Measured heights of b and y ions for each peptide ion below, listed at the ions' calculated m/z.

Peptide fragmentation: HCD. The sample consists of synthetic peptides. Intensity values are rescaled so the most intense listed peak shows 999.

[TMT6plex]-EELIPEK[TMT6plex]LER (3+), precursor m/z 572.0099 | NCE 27
175.119 819 y(1)
359.213 60 b(1)
387.755 380 y(4)²⁺
417.246 20 y(3)
488.255 120 b(2)
500.803 280 y(6)²⁺
557.345 90 y(7)²⁺
601.339 260 b(3)
613.887 170 y(8)²⁺
649.392 80 b(7)²⁺
678.408 80 y(9)²⁺
705.934 60 b(8)²⁺
714.424 180 b(4)
770.455 999 b(9)²⁺
940.519 70 b(6)
1000.599 40 y(6)

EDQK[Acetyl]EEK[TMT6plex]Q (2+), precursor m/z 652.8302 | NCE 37
147.076 200 y(1)
373.135 80 b(3)
466.766 40 y(5)²⁺
504.334 729 y(2)
543.241 90 b(4)
633.377 819 y(3)
672.284 310 b(5)
762.419 999 y(4)
932.525 330 y(5)

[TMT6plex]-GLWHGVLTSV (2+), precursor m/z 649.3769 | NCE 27
205.118 70 y(2)
306.166 70 y(3)
390.721 380 b(5)²⁺
400.276 20 b(2)
419.250 80 y(4)
440.256 829 b(6)²⁺
496.798 999 b(7)²⁺
518.318 10 y(5)
547.321 500 b(8)²⁺
575.340 30 y(6)
586.355 70 b(3)
590.837 250 b(9)²⁺
712.399 30 y(7)
723.414 160 b(4)
780.435 50 b(5)
879.504 160 b(6)
992.588 60 b(7)